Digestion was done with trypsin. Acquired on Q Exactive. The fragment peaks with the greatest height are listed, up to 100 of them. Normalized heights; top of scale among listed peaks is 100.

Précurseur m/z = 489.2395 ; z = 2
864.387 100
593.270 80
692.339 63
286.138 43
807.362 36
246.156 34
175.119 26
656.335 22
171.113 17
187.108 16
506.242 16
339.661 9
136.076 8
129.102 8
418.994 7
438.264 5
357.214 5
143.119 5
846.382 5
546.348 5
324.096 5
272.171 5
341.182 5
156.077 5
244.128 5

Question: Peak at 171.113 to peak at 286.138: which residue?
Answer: Between the peaks lies a gap of 115.025, matching aspartate (D), for which the residue mass is 115.027.

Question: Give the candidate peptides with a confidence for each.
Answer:
* IGDVSMEAR - 0.99

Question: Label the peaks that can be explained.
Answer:
mz,ion
864.387,y8
593.270,y5
692.339,y6
286.138,b3
807.362,y7
246.156,y2
175.119,y1
171.113,b2
187.108,VS internal
506.242,y4
143.119,a2
846.382,y8-H2O

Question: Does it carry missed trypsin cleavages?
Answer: Zero missed sites.